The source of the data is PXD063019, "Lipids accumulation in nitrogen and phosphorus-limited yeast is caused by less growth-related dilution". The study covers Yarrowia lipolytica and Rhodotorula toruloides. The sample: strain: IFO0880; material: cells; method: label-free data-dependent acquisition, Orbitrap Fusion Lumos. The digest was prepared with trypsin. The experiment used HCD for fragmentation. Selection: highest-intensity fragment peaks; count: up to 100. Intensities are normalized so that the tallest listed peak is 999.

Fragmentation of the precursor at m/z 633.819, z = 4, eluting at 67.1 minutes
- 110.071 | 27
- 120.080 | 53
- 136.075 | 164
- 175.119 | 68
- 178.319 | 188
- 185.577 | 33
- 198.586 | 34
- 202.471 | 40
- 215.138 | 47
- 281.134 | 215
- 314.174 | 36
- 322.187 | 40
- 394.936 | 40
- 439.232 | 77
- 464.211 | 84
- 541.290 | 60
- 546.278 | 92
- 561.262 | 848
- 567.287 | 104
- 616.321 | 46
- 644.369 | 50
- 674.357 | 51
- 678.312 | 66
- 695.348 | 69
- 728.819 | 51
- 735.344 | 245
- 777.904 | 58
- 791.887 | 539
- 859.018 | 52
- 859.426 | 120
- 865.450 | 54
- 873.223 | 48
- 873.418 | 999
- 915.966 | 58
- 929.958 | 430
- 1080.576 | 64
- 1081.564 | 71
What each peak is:
873.418,b15(2+)
561.262,y5
791.887,b14(2+)
929.958,b16(2+)
735.344,b13(2+)
281.134,y5(2+)
136.075,imm Y
464.211,y4
175.119,y1
110.071,imm H
Possible peptides:
1. GEVMAVHYRPEEAIYLIPSSDR, 90%
Modifications: none
Molecular formula: C112H174N30O35S
Theoretical neutral mass: 2531.2479 Da
Bond coverage: 7 of 21
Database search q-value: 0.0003
Measured neutral mass: 2531.247 Da
Residues the ladder does not order: G1-A13, S19-D21